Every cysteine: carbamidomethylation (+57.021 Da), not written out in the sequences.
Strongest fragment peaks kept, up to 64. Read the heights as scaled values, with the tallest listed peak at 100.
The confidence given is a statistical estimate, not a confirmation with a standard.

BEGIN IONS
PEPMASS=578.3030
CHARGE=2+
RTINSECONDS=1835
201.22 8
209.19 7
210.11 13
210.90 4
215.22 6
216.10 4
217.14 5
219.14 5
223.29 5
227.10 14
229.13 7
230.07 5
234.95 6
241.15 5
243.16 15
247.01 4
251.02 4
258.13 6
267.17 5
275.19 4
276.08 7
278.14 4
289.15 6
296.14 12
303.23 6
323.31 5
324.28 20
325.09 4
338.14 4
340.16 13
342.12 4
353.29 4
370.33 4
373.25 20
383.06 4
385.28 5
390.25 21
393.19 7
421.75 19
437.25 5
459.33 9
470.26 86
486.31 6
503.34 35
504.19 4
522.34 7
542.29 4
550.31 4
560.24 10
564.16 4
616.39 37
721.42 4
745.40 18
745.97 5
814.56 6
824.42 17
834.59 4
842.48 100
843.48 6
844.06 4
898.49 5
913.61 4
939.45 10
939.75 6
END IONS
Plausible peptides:
1) ESPPEILSGAR: 0.99
Mods: none; Formula: C49H82N14O18; Theoretical neutral mass: 1154.5932 Da; Share of listed intensity explained: 61%; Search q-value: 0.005; Source protein: Protein phosphatase 1 regulatory subunit 3F (PPP1R3F, Q6ZSY5); Protein's organism: Homo sapiens; Precursor neutral mass: 1154.591 Da
Labelled peaks:
b2	217.14
y2-NH3	229.13
y5-H2O^2	243.16
b3-H2O	296.14
y3	303.23
y7^2 or y4-NH3	373.25
y4	390.25
b4-H2O	393.19
y8^2	421.75
y9^2	470.26
y5-NH3	486.31
y5	503.34
y5+i	504.19
y6	616.39
y7	745.40
y8-H2O	824.42
y8	842.48
y8+i	843.48
y9	939.45

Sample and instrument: The sample was taken from Homo sapiens. Experimental condition: method: Orbitrap Fusion Lumos, label-free. The protein sample was treated with trypsin for digestion. Fragmentation was done with HCD. Fragment tolerance: 0.5 m/z.